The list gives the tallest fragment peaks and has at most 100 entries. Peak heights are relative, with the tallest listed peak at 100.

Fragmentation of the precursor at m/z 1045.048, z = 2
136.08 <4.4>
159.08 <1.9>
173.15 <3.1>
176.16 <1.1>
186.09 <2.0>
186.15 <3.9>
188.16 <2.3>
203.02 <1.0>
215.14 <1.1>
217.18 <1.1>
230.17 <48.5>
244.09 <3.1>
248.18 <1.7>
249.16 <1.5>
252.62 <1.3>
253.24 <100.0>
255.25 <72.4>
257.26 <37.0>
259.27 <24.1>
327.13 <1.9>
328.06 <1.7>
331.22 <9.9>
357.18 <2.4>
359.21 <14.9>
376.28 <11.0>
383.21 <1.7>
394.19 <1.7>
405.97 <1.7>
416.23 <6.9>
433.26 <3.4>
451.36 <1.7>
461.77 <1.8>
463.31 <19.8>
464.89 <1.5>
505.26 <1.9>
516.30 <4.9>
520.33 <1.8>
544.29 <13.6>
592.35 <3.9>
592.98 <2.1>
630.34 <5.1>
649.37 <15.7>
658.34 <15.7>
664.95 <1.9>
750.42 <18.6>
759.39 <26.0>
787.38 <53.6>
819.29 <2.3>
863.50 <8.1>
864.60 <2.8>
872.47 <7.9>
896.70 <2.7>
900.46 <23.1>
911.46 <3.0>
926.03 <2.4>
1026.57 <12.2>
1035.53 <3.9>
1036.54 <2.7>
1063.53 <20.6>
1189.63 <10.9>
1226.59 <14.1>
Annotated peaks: none made
Putative IDs: not identified
Observed mass: 2088.081 Da

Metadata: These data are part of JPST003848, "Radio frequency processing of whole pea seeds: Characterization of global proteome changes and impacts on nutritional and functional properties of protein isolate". The origin of the sample is Lathyrus oleraceus subsp. oleraceus. Conditions of this sample: material: seed protein isolate. Proteolysis was carried out with trypsin. MS used: Q Exactive.